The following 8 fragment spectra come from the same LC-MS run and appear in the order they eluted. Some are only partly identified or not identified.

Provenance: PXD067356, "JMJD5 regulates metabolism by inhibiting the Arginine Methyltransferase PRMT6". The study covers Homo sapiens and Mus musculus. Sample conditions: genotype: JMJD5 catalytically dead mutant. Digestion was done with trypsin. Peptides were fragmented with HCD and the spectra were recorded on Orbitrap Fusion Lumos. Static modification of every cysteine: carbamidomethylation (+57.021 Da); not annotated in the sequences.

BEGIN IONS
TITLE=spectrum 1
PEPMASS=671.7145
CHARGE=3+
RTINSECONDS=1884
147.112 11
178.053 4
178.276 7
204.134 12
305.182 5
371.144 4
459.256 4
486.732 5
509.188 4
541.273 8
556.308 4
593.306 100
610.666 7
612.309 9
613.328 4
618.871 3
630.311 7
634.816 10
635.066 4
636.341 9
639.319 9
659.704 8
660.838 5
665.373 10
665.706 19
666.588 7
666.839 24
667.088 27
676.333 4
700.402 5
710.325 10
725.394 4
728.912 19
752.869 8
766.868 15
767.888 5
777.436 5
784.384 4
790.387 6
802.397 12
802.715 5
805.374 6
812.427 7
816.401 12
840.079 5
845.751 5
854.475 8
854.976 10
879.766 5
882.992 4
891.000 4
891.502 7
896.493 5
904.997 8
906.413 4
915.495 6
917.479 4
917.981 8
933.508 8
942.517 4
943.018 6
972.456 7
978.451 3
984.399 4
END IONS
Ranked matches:
#1 NRGLYRHILLYGPPGTGK via the M+1 peak (confidence 0.70)
#2 other (confidence 0.30)
Fragment matches: [(147.112, "y1"), (204.134, "y2"), (305.182, "y3"), (459.256, "y5"), (556.308, "y6"), (613.328, "y7"), (618.871, "b10^2"), (665.373, "prec-H2O^3"), (665.706, "prec-NH3^3"), (700.402, "b11^2"), (728.912, "b12^2"), (777.436, "b13^2"), (854.475, "b15^2"), (854.976, "b15^2+i"), (904.997, "b16^2"), (933.508, "b17^2")]

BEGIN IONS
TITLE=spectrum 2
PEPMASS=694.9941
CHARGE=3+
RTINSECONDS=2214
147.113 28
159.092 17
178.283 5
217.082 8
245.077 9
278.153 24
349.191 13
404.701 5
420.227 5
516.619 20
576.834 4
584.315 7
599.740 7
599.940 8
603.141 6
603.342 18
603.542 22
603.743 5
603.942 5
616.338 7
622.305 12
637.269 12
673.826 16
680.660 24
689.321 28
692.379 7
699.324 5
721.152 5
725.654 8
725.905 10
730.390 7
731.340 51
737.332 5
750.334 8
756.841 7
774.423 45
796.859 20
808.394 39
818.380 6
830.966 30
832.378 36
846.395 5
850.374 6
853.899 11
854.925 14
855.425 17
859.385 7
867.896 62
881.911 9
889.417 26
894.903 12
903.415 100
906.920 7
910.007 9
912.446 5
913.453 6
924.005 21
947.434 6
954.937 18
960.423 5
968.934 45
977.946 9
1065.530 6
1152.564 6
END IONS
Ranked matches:
#1 (carb)-ARLAEQAERYDDMAAAMK (confidence 0.40)
#2 other (confidence 0.60)
Fragment matches: [(147.113, "y1"), (278.153, "y2"), (349.191, "y3"), (420.227, "y4"), (584.315, "b5"), (622.305, "y6"), (673.826, "b11^2"), (689.321, "prec-NH3^3"), (731.340, "b12^2"), (737.332, "y7"), (750.334, "y13^2"), (796.859, "b13^2"), (832.378, "b14^2"), (850.374, "y15^2"), (859.385, "b15-NH3^2"), (867.896, "b15^2"), (894.903, "b16-NH3^2"), (903.415, "b16^2"), (906.920, "y16^2"), (912.446, "b8"), (960.423, "b17-NH3^2"), (968.934, "b17^2")]

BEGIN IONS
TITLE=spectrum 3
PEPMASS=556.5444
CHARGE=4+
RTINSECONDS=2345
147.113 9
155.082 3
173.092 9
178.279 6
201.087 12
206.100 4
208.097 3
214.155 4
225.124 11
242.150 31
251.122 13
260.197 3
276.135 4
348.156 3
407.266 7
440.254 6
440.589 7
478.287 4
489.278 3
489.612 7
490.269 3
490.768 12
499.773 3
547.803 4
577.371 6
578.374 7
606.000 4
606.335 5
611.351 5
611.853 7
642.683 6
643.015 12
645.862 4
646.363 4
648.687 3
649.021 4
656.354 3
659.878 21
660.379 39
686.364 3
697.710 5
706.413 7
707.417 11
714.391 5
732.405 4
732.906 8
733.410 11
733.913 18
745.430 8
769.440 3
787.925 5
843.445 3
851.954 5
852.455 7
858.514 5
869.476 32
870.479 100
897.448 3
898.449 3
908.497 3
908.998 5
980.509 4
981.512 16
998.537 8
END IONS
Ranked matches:
#1 MFQIQFHTGFVPRNATTVK via the M+1 peak (confidence 0.90)
Modified residues: none | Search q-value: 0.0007 | Residues whose order the peaks leave open: T8-V18
Fragment matches: [(147.113, "y1"), (251.122, "a2"), (606.000, "y16^3"), (606.335, "y16^3+i"), (645.862, "y12^2"), (646.363, "y12^2+i"), (648.687, "y17^3"), (649.021, "y17^3+i"), (697.710, "y18^3"), (714.391, "y13^2"), (787.925, "y14^2"), (843.445, "y15-NH3^2"), (851.954, "y15^2"), (852.455, "y15^2+i"), (869.476, "y8-NH3"), (870.479, "y8-NH3+i"), (908.497, "y16^2"), (908.998, "y16^2+i")]

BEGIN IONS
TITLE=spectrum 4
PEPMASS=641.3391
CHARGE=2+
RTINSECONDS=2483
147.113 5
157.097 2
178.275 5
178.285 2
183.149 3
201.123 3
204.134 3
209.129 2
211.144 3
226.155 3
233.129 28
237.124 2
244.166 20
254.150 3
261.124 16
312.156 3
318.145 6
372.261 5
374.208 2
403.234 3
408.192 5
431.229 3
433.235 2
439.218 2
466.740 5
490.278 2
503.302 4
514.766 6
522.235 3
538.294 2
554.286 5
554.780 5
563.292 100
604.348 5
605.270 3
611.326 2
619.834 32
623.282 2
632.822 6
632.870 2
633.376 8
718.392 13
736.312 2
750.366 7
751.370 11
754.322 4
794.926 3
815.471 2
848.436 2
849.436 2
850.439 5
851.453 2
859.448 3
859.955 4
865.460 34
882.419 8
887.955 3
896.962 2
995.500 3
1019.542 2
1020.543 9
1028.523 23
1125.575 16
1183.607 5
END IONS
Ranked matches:
#1 (carb)-LPYFNTMKPK (confidence 0.85)
#2 other (confidence 0.15)
Modified residues: carbamylation on the N-terminus | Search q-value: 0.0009 | Residues whose order the peaks leave open: none
Fragment matches: [(147.113, "y1"), (157.097, "b1"), (226.155, "a2"), (233.129, "int. PY-CO"), (244.166, "y2"), (254.150, "b2"), (261.124, "int. PY"), (372.261, "y3"), (408.192, "int. PYF"), (433.235, "y7^2"), (503.302, "y4"), (514.766, "y8^2"), (522.235, "int. PYFN"), (554.286, "y9-H2O^2"), (554.780, "y9-NH3^2"), (563.292, "y9^2"), (604.348, "y5"), (623.282, "int. PYFNT"), (632.822, "prec-NH3^2"), (718.392, "y6"), (754.322, "int. PYFNTM"), (848.436, "y7-NH3"), (849.436, "y7-NH3+i"), (865.460, "y7"), (1028.523, "y8"), (1125.575, "y9")]

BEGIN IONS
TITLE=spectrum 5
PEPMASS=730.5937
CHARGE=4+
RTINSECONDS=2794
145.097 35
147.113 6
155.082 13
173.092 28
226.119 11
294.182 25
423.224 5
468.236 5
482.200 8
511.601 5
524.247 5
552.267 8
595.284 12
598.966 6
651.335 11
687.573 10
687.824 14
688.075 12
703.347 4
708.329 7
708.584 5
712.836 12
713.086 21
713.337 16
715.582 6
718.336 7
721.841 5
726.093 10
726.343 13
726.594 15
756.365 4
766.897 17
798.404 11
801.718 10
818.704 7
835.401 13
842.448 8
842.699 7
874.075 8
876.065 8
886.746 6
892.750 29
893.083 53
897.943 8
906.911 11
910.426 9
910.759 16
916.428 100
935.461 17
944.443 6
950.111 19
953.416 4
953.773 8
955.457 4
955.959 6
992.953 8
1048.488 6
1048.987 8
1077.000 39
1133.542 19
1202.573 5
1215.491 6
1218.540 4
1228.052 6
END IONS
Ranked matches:
#1 ATAGDTHLGGEDFDNRLVN(deam)HFVEEFK (confidence 0.55)
#2 ATAGDTHLGGEDFDN(deam)RLVNHFVEEFK (confidence 0.40)
The peaks do not settle the modification site.
Fragment matches, assuming the first: [(145.097, "a2"), (147.113, "y1"), (155.082, "b2-H2O"), (173.092, "b2"), (226.119, "b3-H2O"), (294.182, "y2"), (423.224, "y3"), (468.236, "y7^2"), (511.601, "y12^3"), (552.267, "y4"), (598.966, "y14^3"), (651.335, "y5"), (687.573, "y24^4"), (687.824, "y24^4+i"), (688.075, "y24^4+2i"), (712.836, "y25^4"), (713.086, "y25^4+i"), (713.337, "y25^4+2i"), (718.336, "y18^3"), (726.093, "prec-H2O^4"), (726.343, "prec-NH3^4"), (726.594, "prec-NH3^4+i"), (766.897, "y12^2"), (798.404, "y6"), (801.718, "y20^3"), (835.401, "y21^3"), (876.065, "b24^3"), (892.750, "y23^3"), (893.083, "y23^3+i"), (897.943, "y14^2"), (916.428, "y24^3"), (935.461, "y7"), (950.111, "y25^3"), (955.457, "y15^2"), (955.959, "y15^2+i"), (992.953, "b19^2"), (1048.488, "y17^2"), (1048.987, "y17^2+i"), (1077.000, "y18^2"), (1133.542, "y19^2")]

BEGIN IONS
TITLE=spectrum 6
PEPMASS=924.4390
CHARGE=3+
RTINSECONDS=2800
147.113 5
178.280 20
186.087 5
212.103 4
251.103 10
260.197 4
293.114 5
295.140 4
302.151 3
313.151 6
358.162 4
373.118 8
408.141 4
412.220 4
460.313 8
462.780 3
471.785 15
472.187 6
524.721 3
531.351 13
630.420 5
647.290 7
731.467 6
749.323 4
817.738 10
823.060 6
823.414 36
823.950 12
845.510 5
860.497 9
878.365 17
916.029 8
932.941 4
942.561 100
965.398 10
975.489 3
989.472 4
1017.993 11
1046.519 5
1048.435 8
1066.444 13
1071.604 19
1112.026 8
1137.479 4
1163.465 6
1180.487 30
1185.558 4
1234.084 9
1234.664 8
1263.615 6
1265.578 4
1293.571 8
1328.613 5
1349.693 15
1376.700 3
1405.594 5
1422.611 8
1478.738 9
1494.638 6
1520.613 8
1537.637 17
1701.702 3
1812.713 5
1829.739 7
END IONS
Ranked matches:
#1 (carb)-AAYDREESTNLEDYEPNTVASLLK (confidence 0.85)
#2 other (confidence 0.15)
Modified residues: carbamylation on the N-terminus | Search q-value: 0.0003 | Residues whose order the peaks leave open: A1-A2, Y3-E6, S21-L22
Fragment matches: [(147.113, "y1"), (186.087, "b2"), (212.103, "int. PN"), (260.197, "y2"), (293.114, "int. YE"), (295.140, "int. PNT-H2O"), (313.151, "int. PNT"), (358.162, "int. LED"), (408.141, "int. EDY"), (412.220, "int. PNTV"), (460.313, "y4"), (462.780, "y9-H2O^2"), (471.785, "y9^2"), (524.721, "b9-H2O^2"), (531.351, "y5"), (630.420, "y6"), (647.290, "b11^2"), (731.467, "y7"), (749.323, "b6"), (845.510, "y8"), (878.365, "b7"), (942.561, "y9"), (965.398, "b8"), (1048.435, "b9-H2O"), (1066.444, "b9"), (1071.604, "y10"), (1163.465, "b10-NH3"), (1180.487, "b10"), (1234.664, "y11"), (1265.578, "a11"), (1293.571, "b11"), (1349.693, "y12"), (1405.594, "b12-NH3"), (1422.611, "b12"), (1478.738, "y13"), (1520.613, "b13-NH3"), (1537.637, "b13"), (1812.713, "b15-NH3"), (1829.739, "b15")]

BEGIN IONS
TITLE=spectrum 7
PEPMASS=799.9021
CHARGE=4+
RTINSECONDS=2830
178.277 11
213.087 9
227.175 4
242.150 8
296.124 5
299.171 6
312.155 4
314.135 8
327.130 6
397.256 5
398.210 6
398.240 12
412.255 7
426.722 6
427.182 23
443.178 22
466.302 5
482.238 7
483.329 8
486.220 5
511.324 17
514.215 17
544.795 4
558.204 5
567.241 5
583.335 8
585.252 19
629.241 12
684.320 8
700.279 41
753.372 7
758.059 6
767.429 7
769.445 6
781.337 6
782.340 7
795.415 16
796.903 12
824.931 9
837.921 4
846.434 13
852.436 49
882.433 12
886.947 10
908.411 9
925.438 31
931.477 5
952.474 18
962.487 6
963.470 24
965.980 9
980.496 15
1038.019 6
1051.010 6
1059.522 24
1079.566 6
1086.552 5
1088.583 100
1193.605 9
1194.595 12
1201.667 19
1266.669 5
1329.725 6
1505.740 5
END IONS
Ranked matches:
#1 (carb)-GPEVDIRDPKVDIDVPDVDVQGPDWHLK (confidence 0.35)
#2 other (confidence 0.65)
Fragment matches: [(312.155, "int. DVP"), (327.130, "b3"), (397.256, "y3"), (398.210, "y6^2"), (426.722, "y7^2"), (427.182, "int. DVPD"), (482.238, "y8-NH3^2"), (583.335, "y4"), (753.372, "y13^2"), (758.059, "y20^3"), (795.415, "y6"), (796.903, "b14^2"), (837.921, "b15-NH3^2"), (846.434, "b15^2"), (852.436, "y7"), (908.411, "b8-NH3"), (925.438, "b8"), (952.474, "b17^2"), (962.487, "y8-H2O"), (963.470, "y8-NH3"), (980.496, "y8"), (1051.010, "b19-NH3^2"), (1059.522, "b19^2"), (1079.566, "y9"), (1194.595, "y10"), (1505.740, "y13")]

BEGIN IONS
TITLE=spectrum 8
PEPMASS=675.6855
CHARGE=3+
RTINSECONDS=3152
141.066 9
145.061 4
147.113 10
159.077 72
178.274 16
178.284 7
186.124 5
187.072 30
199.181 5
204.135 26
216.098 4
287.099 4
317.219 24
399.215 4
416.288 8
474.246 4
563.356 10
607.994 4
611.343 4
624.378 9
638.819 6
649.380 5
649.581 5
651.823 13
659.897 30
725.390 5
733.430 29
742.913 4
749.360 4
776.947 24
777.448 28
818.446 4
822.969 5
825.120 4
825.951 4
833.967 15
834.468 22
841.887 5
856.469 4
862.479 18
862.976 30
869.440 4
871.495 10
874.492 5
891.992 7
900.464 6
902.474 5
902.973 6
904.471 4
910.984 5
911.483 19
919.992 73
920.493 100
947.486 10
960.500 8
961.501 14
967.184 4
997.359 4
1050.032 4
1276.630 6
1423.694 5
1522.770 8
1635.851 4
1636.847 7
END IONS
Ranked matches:
#1 DAN(deam)GNSFATRLSNIFVIGK (confidence 0.85)
#2 DANGN(deam)SFATRLSNIFVIGK (confidence 0.05)
The peaks do not settle the modification site.
Modified residues: deamidation on N3 | Residues whose order the peaks leave open: D1-A2, T9-I14
Fragment matches, assuming the first: [(147.113, "y1"), (159.077, "a2"), (186.124, "y2-H2O"), (187.072, "b2"), (204.135, "y2"), (287.099, "int. N(deam)GN"), (317.219, "y3"), (416.288, "y4"), (563.356, "y5"), (624.378, "y11^2"), (659.897, "y12^2"), (733.430, "y13^2"), (776.947, "y14^2"), (777.448, "y14^2+i"), (833.967, "y15^2"), (834.468, "y15^2+i"), (862.479, "y16^2"), (862.976, "y16^2+i"), (910.984, "y17-H2O^2"), (911.483, "y17-NH3^2"), (919.992, "y17^2"), (920.493, "y17^2+i")]